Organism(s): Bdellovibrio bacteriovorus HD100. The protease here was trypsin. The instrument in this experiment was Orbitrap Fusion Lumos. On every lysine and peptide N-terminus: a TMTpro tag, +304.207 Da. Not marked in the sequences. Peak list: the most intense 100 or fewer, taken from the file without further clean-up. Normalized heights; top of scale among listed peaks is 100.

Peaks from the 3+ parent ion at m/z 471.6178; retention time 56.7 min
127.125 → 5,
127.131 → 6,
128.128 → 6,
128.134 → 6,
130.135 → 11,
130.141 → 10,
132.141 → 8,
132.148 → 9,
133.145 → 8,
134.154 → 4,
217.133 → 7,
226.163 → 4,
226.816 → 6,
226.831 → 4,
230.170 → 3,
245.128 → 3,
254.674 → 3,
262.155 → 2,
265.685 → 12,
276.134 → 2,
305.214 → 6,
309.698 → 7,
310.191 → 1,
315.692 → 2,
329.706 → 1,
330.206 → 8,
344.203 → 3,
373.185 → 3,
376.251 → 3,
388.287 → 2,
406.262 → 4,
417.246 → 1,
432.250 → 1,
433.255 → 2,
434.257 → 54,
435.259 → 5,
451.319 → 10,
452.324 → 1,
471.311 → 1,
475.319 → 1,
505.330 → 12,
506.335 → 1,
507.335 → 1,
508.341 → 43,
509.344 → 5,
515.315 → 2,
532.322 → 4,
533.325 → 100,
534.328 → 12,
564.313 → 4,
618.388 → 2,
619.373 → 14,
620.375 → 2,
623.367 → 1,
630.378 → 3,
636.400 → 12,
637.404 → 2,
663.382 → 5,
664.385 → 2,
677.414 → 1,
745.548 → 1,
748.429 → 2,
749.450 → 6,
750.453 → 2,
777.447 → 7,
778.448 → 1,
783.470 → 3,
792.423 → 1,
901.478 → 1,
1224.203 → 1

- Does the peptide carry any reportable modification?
  No reportable modification.

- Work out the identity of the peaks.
  y1 = 451.319; y1 2+ = 226.163; y2 = 508.341; y2 2+ = 254.674; y3 = 636.400; y4 = 783.470; b1 = 434.257; b2 = 533.325; b3 = 630.378; b4 = 777.447; y3-H2O = 618.388; y3-NH3 = 619.373; y3-NH3 2+ = 310.191; y5-NH3 2+ = 432.250; b2-H2O = 515.315; a1 = 406.262; a2 = 505.330; a4 = 749.450; internal PF-CO = 217.133; internal PF = 245.128; internal FQ = 276.134; internal PFQ = 373.185; tag ion = 305.214; reporter = 127.125; reporter = 127.131; reporter = 128.128; reporter = 128.134; reporter = 130.135; reporter = 130.141; reporter = 132.141; reporter = 132.148; reporter = 133.145; reporter = 134.154; b1 M+1 = 435.259; y1 M+1 = 452.324; a2 M+1 = 506.335; y2 M+1 = 509.344; b2 M+1 = 534.328; y3-NH3 M+1 = 620.375; y3 M+1 = 637.404; a4 M+1 = 750.453; b4 M+1 = 778.448

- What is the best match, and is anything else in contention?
  EVPFQGK
Match confidence: 0.99

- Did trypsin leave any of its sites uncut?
  Missed sites: 0.

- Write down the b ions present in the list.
  b1, b2, b3 and b4.

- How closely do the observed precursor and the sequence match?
  The expected m/z is 471.6180, making the error -0.3 ppm.